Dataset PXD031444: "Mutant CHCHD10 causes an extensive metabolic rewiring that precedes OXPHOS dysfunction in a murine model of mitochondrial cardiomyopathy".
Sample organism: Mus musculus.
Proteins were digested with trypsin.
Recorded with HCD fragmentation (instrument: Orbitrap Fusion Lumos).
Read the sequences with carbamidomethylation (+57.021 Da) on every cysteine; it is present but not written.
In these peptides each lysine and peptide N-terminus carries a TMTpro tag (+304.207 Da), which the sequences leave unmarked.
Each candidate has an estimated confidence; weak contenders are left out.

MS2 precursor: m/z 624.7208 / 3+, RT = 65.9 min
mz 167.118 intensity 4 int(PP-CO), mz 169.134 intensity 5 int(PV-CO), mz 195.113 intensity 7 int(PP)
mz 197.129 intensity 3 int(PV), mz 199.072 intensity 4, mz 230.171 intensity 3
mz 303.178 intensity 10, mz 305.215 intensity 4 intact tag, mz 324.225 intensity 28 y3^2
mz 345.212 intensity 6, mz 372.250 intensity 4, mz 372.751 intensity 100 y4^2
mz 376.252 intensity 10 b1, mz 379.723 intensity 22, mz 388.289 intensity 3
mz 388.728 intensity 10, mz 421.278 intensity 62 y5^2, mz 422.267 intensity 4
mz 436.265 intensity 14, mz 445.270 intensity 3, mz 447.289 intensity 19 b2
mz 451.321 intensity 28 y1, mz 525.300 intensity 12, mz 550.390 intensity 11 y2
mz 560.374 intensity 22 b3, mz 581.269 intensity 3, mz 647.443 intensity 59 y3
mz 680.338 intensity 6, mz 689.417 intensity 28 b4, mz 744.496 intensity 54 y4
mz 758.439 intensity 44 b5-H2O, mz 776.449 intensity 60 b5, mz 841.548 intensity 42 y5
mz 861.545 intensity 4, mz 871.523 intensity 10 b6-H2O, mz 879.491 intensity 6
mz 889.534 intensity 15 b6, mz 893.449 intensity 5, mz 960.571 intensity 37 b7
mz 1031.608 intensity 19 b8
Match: AALESIAAPPPVK
Confidence: 99%
Next best: -
Modified residues: only the fixed ones
Precursor error: +1.5 ppm
Matched intensity: 85%
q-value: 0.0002
Taxon: Mus musculus
Further peaks fit a co-eluting peptide: YGPLSGVNVVYDQR [z=3] - 303.18 is y2, 525.30 is b2, 581.27 is y4, 680.34 is y5, 879.49 is b6, 893.45 is y7